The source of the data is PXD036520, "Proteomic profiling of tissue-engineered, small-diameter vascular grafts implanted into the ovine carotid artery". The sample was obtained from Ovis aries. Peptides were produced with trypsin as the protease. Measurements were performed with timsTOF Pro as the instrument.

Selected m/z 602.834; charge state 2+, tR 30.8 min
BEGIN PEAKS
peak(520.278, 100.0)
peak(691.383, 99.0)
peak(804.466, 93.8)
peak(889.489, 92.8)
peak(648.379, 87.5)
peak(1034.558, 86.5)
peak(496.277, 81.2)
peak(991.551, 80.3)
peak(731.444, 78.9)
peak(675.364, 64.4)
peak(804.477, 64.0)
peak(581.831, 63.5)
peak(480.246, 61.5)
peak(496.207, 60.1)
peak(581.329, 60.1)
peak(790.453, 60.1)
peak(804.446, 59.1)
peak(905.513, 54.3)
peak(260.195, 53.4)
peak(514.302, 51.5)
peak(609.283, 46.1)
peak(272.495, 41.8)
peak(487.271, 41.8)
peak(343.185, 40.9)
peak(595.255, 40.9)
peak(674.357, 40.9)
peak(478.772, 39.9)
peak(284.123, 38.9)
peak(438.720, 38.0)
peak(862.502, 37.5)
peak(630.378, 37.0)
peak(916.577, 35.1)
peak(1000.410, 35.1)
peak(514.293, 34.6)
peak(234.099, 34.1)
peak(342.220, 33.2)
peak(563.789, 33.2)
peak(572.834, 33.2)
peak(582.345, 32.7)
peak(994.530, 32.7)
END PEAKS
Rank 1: AVETLK(carb)EMIK
Conf.: probable
Mods: carbamylation on K6
Calculated monoisotopic mass: 1203.6533 Da
Order not fixed by the main ion series: A1-V2, E7-M8, I9-K10
Ion assignments: 260.195 [y2] | 496.277 [b5-H2O] | 514.293 [b5] | 520.278 [y4] | 674.357 [y5-NH3] | 691.383 [y5] | 804.466 [y6] | 905.513 [y7] | 1034.558 [y8]